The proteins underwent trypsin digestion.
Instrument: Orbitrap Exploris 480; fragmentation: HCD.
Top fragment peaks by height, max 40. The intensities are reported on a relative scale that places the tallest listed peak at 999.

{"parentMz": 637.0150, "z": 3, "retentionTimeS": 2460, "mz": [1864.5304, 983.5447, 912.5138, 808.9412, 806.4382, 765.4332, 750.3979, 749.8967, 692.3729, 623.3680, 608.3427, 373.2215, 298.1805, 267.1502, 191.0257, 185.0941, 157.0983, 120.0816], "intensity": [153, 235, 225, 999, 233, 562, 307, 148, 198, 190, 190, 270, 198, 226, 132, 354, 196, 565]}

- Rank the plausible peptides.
  SPLLDSELAAFAAHLPTR (confident, 99%)

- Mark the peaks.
  imm F (120.08); a2+ (157.10); b2+ (185.09); b3+ (298.18); y3+ (373.22); y5+ (623.37); y13++ (692.37); y14++ (749.90); y7+ (765.43); y15++ (806.44); y8+ (912.51); y9+ (983.54)

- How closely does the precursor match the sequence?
  The calculated value is m/z 637.0108, and the resulting error is +6.6 ppm.

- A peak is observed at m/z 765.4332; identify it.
  Peak at m/z 765.4332, assigned y7+: the last 7 residues (AAHLPTR), charge 1+.

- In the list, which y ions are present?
  y3, y5, y7, y8, y9, y13, y14 and y15.

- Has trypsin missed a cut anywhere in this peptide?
  Missed cleavages: none.